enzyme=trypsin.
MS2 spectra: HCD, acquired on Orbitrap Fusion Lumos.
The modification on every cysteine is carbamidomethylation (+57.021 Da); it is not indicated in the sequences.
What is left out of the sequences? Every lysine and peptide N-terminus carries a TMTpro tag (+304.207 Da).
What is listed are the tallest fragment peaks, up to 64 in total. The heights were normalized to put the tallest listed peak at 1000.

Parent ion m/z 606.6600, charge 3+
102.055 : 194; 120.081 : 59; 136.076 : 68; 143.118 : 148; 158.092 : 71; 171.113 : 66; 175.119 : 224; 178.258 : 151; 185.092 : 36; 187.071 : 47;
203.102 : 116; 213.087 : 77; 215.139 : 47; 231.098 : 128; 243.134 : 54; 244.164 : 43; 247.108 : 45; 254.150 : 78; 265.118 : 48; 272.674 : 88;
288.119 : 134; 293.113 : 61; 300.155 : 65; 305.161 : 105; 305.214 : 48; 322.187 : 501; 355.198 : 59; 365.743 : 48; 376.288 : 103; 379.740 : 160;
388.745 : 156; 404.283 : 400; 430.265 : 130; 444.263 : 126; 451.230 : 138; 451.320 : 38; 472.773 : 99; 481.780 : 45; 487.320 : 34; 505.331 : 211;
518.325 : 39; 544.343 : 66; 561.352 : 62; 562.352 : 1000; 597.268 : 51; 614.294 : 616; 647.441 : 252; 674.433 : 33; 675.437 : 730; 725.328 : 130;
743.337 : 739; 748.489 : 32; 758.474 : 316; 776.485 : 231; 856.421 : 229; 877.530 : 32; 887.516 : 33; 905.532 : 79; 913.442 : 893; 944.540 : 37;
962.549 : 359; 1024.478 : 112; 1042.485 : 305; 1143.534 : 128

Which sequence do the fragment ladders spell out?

Precursor m/z = 606.6600, charge = 3+, neutral mass = 1816.958 Da.

Starting from water plus a proton (19.018), the y series reads from the C-terminus:
y1 175.119: +156.101 = R
y2 322.187: +147.068 = F
y3 451.230: +129.043 = E
y4 614.294: +163.064 = Y
y5 743.337: +129.043 = E
y6 856.421: +113.084 = L/I
y7 913.442: +57.021 = G
y8 1042.485: +129.043 = E
y9 1143.534: +101.049 = T
How far from the last y ion to MH+? 674.43 = residues not identified by this step

b series | from N-terminus | start H+ (1.007):
b1 404.283: +403.276 = V with the terminal +304.21
b2 505.331: +101.048 = T
b3 562.352: +57.021 = G
b4 675.437: +113.085 = L/I
b5 776.485: +101.048 = T
b6 905.532: +129.047 = E
b7 962.549: +57.017 = G

The matching peptide is VTGLTEGLEYEFR; 1816.953 Da is its calculated mass. The masses do not tell L from I, so that choice is not read from the ladders.

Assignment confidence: almost certain, 99%
Fragment matches:
102.055 imm. E
120.081 imm. F
136.076 imm. Y
143.118 GL-CO internal
158.092 y(1)-NH3
171.113 GL internal
175.119 y(1)
187.071 EG internal
203.102 TE-CO internal
213.087 TE-H2O internal
215.139 LT internal
231.098 TE internal
243.134 LE internal
265.118 EY-CO internal
288.119 TEG internal
293.113 EY internal
300.155 EGL internal
305.161 y(2)-NH3
305.214 tag ion
322.187 y(2)
376.288 a(1)
404.283 b(1)
451.230 y(3)
487.320 b(2)-H2O
505.331 b(2)
544.343 b(3)-H2O
562.352 b(3)
597.268 y(4)-NH3
614.294 y(4)
647.441 a(4)
675.437 b(4)
725.328 y(5)-H2O
743.337 y(5)
748.489 a(5)
758.474 b(5)-H2O
776.485 b(5)
856.421 y(6)
877.530 a(6)
887.516 b(6)-H2O
905.532 b(6)
913.442 y(7)
944.540 b(7)-H2O
962.549 b(7)
1024.478 y(8)-H2O
1042.485 y(8)
1143.534 y(9)